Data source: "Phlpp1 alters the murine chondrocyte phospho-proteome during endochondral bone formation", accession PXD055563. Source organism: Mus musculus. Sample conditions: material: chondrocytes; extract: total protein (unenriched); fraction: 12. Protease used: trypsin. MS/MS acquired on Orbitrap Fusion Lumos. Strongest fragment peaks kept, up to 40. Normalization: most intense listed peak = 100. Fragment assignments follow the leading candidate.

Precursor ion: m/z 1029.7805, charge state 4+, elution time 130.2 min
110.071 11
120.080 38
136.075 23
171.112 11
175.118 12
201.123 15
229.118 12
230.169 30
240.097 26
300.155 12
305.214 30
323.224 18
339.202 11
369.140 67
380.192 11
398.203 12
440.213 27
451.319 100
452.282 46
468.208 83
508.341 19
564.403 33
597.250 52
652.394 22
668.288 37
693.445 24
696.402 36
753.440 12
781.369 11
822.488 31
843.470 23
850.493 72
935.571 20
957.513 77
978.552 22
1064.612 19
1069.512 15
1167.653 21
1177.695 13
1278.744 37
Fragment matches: 120.080 [imm. F] | 136.075 [imm. Y] | 201.123 [internal TV] | 305.214 [whole tag] | 339.202 [internal PIQ] | 451.319 [y1] | 452.282 [b1] | 508.341 [y2] | 652.394 [y4] | 696.402 [b3] | 753.440 [y5] | 843.470 [b4] | 850.493 [y6] | 957.513 [b5] | 978.552 [y8] | 1167.653 [b7]
Plausible peptides: {"[TMTpro]-FPFFNPIQTQVFNTVYNSDDNVFVGAPTGSGK[TMTpro]": "90%"}
Molecular formula: C178[13C]14H281N41[15N]4O55
Intensity explained: 48%
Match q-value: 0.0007
Source protein: U5 small nuclear ribonucleoprotein 200 kDa helicase (Snrnp200, Q6P4T2)
Taxon: Mus musculus
Measured neutral mass: 4115.093 Da
Order not shown by the fragments: P2-F3, P6-I7, Q8-V24, G25-A26, G29-S30